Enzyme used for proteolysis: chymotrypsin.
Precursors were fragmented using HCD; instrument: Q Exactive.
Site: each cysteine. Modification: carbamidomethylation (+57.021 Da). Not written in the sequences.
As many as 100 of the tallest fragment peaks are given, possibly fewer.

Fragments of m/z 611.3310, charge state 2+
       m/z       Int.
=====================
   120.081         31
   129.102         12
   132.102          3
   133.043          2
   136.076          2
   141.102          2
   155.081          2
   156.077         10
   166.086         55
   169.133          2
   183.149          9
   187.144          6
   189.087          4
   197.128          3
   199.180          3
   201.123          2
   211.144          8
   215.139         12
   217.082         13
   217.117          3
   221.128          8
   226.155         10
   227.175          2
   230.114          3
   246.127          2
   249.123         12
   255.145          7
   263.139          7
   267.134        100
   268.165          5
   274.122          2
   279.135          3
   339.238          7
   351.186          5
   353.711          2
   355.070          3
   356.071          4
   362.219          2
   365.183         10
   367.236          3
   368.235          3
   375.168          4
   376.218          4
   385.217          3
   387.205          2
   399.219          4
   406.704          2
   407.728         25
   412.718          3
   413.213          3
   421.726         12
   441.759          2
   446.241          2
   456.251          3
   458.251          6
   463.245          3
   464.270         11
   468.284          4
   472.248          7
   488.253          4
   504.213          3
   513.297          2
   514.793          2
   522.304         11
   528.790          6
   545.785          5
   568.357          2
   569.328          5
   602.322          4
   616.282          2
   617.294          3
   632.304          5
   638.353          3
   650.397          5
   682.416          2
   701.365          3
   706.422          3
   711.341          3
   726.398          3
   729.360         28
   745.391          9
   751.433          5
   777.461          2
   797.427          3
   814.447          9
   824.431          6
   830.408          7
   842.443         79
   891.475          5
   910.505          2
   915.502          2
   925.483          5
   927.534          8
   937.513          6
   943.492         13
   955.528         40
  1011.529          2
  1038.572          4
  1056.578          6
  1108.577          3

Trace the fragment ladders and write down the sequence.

The precursor ion at m/z 611.3310 carries charge 2+, so its neutral mass is 1220.647 Da.

y fragments, read from the C-terminus, starting with one water and one proton (19.018):
y1 166.086: +147.068 = F
y2 267.134: +101.048 = T
y ion 1108.577: +841.443 = a gap (residues unknown)
Final y -> MH+: 113.08 = L/I

With a proton (1.007) as the starting point, the b ladder from the N-terminus reads:
b2 211.144: +210.137 = a gap consistent with L/I + P
b3 339.238: +128.094 = K
b4 468.284: +129.046 = E
b5 569.328: +101.044 = T
b6 729.360: +160.032 = C(+57.02)
b7 842.443: +113.083 = L/I
b8 955.528: +113.085 = L/I
b9 1056.578: +101.050 = T
Whole peptide (MH+, less water) minus the last b ion: 147.07 = F

The complement of y 1108.577 lies 97.06 from b 211.144: P

The peptide comes out as LPKETCLITF, calculated mass 1220.647 Da. Telling L from I takes more than these masses.

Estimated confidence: 0.99
Marked peaks:
  120.081 F immonium
  133.043 C(cam) immonium
  166.086 y1
  183.149 a2
  187.144 internal IT-CO
  197.128 internal IT-H2O
  199.180 internal LI-CO
  211.144 b2
  215.139 internal IT
  226.155 internal PK
  227.175 internal LI
  246.127 internal CL-CO
  249.123 y2-H2O
  267.134 y2
  274.122 internal CL
  339.238 b3
  365.183 b6++
  375.168 internal TCL
  387.205 internal CLI
  412.718 b7-H2O++
  413.213 b7-NH3++
  421.726 b7++
  468.284 b4
  488.253 internal TCLI
  504.213 internal ETCL
  528.790 b9++
  545.785 y9-H2O++
  569.328 b5
  602.322 precursor-H2O++
  701.365 a6
  729.360 b6
  814.447 a7
  824.431 b7-H2O
  842.443 b7
  927.534 a8
  937.513 b8-H2O
  955.528 b8
  1038.572 b9-H2O
  1056.578 b9
  1108.577 y9